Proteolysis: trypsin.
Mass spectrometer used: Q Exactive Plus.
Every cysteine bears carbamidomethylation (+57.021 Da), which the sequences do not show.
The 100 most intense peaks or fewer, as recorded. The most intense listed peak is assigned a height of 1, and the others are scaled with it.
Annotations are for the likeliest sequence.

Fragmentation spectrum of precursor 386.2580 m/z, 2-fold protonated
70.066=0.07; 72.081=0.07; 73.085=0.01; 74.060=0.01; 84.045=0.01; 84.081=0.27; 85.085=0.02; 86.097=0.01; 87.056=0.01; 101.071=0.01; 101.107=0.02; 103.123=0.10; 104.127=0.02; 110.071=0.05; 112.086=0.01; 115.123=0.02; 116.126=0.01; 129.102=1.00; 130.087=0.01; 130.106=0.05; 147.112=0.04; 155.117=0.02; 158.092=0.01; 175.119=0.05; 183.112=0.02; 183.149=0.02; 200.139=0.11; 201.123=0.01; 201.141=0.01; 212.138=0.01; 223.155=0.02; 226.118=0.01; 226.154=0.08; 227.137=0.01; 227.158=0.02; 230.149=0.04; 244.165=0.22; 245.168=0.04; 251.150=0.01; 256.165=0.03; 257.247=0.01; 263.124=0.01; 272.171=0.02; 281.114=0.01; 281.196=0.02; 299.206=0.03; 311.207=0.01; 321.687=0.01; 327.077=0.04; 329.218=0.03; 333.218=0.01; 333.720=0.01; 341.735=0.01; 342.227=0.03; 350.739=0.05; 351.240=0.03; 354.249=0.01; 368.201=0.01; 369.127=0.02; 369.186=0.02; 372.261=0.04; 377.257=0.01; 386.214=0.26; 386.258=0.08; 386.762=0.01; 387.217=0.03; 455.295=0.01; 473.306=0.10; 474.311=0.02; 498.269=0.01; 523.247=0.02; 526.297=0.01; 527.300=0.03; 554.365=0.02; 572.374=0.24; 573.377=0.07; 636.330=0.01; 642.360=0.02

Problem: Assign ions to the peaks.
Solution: 70.066 = imm(P) | 72.081 = imm(V) | 73.085 = imm(V) 13C | 74.060 = imm(T) | 84.081 = imm(K-NH3) | 85.085 = imm(K-NH3) 13C | 101.107 = imm(K) | 129.102 = y1-H2O+ | 130.087 = y1-NH3+ | 130.106 = y1-H2O+ 13C | 147.112 = y1+ | 183.112 = b2-NH3+ | 200.139 = b2+ | 201.141 = b2+ 13C | 226.154 = y2-H2O+ | 227.137 = y2-NH3+ | 227.158 = y2-H2O+ 13C | 244.165 = y2+ | 245.168 = y2+ 13C | 256.165 = b5-NH3++ | 281.196 = b3-H2O+ | 299.206 = b3+ | 311.207 = int KVT-H2O | 329.218 = int KVT | 341.735 = y6-H2O++ | 342.227 = y6-NH3++ | 350.739 = y6++ | 351.240 = y6++ 13C | 354.249 = y3-H2O+ | 372.261 = y3+ | 386.258 = p++ | 386.762 = p++ 13C | 455.295 = y4-H2O+ | 473.306 = y4+ | 474.311 = y4+ 13C | 554.365 = y5-H2O+ | 572.374 = y5+ | 573.377 = y5+ 13C

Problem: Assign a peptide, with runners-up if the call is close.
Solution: AKVTKPK (almost certain, 99%)

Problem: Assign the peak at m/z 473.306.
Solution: Identity of m/z 473.306: y4+ - the last 4 residues (TKPK), charge 1+.

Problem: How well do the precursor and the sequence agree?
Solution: Error 0.0 ppm vs. calculated m/z 386.2580.

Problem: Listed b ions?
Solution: b2 and b3.